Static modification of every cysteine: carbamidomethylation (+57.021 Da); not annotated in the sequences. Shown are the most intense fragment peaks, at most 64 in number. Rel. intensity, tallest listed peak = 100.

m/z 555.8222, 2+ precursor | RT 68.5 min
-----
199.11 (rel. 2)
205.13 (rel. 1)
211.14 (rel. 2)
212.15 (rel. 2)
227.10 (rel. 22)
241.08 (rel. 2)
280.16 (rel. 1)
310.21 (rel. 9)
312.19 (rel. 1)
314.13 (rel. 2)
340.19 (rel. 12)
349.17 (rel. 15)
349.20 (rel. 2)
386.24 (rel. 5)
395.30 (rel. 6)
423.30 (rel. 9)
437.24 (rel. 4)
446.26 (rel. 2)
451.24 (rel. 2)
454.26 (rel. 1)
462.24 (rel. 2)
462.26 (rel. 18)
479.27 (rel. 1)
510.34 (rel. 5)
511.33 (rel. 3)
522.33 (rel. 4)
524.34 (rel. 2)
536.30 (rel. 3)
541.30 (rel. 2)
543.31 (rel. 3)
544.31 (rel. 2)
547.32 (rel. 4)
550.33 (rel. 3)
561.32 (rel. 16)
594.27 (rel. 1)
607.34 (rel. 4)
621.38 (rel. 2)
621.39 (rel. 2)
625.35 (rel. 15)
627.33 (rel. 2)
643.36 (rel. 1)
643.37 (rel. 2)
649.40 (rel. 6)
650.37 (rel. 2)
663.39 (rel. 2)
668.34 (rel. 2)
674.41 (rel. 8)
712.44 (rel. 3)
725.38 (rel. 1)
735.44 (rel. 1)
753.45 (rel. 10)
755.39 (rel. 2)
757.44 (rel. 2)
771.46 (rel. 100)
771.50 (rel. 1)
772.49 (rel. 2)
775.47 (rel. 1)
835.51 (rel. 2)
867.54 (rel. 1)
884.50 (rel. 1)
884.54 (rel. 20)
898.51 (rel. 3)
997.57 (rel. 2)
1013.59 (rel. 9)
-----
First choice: PEIPLVLSDK, secure
Formula: C51H87N11O16
Calculated monoisotopic mass: 1109.6332 Da
Precursor error: -3.0 ppm
Bond coverage: 7 of 9
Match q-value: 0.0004
Observed mass: 1109.630 Da
Peptide ends: one end was not made by the enzyme
Fragment annotation:
-----
199.11 (rel. 2) ?
205.13 (rel. 1) ?
211.14 (rel. 2) int. IP
212.15 (rel. 2) ?
227.10 (rel. 22) b_2+
241.08 (rel. 2) ?
280.16 (rel. 1) ?
310.21 (rel. 9) int. PLV
312.19 (rel. 1) a_3+
314.13 (rel. 2) ?
340.19 (rel. 12) b_3+
349.17 (rel. 15) y_3+
349.20 (rel. 2) ?
386.24 (rel. 5) y_7++
395.30 (rel. 6) ?
423.30 (rel. 9) int. IPLV
437.24 (rel. 4) b_4+
446.26 (rel. 2) ?
451.24 (rel. 2) ?
454.26 (rel. 1) ?
462.24 (rel. 2) ?
462.26 (rel. 18) y_4+
479.27 (rel. 1) ?
510.34 (rel. 5) ?
511.33 (rel. 3) ?
522.33 (rel. 4) a_5+
524.34 (rel. 2) ?
536.30 (rel. 3) ?
541.30 (rel. 2) ?
543.31 (rel. 3) y_5-H2O+
544.31 (rel. 2) y_5-NH3+
547.32 (rel. 4) ?
550.33 (rel. 3) b_5+
561.32 (rel. 16) y_5+
594.27 (rel. 1) ?
607.34 (rel. 4) ?
621.38 (rel. 2) ?
621.39 (rel. 2) a_6+
625.35 (rel. 15) int. PLVLSD
627.33 (rel. 2) ?
643.36 (rel. 1) ?
643.37 (rel. 2) ?
649.40 (rel. 6) b_6+
650.37 (rel. 2) ?
663.39 (rel. 2) ?
668.34 (rel. 2) ?
674.41 (rel. 8) y_6+
712.44 (rel. 3) ?
725.38 (rel. 1) ?
735.44 (rel. 1) ?
753.45 (rel. 10) y_7-H2O+
755.39 (rel. 2) ?
757.44 (rel. 2) ?
771.46 (rel. 100) y_7+
771.50 (rel. 1) ?
772.49 (rel. 2) ?
775.47 (rel. 1) ?
835.51 (rel. 2) ?
867.54 (rel. 1) ?
884.50 (rel. 1) ?
884.54 (rel. 20) y_8+
898.51 (rel. 3) ?
997.57 (rel. 2) ?
1013.59 (rel. 9) y_9+
-----

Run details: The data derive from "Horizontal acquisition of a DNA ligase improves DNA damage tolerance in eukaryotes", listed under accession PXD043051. Sample organism: Adineta vaga. The sample: material: whole animal soluble protein extract. Peptides were produced with trypsin as the protease. Instrument: timsTOF Pro.